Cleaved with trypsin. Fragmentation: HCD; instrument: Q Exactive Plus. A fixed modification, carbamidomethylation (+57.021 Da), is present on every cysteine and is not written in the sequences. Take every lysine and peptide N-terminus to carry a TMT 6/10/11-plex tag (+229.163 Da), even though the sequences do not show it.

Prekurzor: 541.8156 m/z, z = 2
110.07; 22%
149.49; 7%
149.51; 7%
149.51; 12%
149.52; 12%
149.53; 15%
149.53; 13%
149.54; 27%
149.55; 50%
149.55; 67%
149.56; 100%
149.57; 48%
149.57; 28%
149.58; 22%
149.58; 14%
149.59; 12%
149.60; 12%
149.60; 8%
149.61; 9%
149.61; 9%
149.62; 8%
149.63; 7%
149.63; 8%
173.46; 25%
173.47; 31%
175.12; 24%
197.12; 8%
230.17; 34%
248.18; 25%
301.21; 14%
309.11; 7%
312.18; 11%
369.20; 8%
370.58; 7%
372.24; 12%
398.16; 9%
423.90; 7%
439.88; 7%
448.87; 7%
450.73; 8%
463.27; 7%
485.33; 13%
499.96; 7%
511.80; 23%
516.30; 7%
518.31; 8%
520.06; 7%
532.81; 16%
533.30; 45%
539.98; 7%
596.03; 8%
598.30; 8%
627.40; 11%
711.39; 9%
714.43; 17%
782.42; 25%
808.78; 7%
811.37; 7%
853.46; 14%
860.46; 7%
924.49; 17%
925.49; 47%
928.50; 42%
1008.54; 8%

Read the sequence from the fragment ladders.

Taking the precursor at m/z 541.8156 with its charge of 2+, we get a neutral mass of 1081.617 Da.

y series read C-terminus first; origin at water plus a proton (19.018):
y1 175.12: +156.10 = R
y3 369.20: +194.08 = a gap that may be G + H (this step gives no order)
y 598.30: +229.10 = a gap that may be Q + T (this step gives no order)
y 711.39: +113.09 = L/I
y 782.42: +71.03 = A
From the final y ion to the full peptide (MH+): 300.20 = A with the terminal +229.16

b ions, from the N-terminus, starting at a proton (1.007):
b1 301.21: +300.20 = A with the terminal +229.16
b2 372.24: +71.03 = A
b3 485.33: +113.09 = L/I
b5 627.40: +142.07 = maybe A + A
b6 714.43: +87.03 = S
Step from the last b ion to MH+ less water: 350.18 = an unassigned stretch

Sequence with mass gaps: AAL(142.07 Da)S(194.08 Da)R. Mass does not tell L from I, so L stands for either.

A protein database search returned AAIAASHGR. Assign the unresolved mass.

142.07 = AA (calculated 142.074)
194.08 = HG (calculated 194.080)
Total: 1081.620 Da calculated, 1081.617 Da from the precursor.

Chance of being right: 99%
Identified fragments: {"immonium H": 110.07, "y1": 175.12, "intact tag": 230.17, "b1": 301.21, "y3": 369.20, "b2": 372.24, "b3": 485.33, "precursor-H2O 2+": 532.81, "precursor-NH3 2+": 533.30, "y6": 598.30, "b5": 627.40, "y7": 711.39, "b6": 714.43, "y8": 782.42}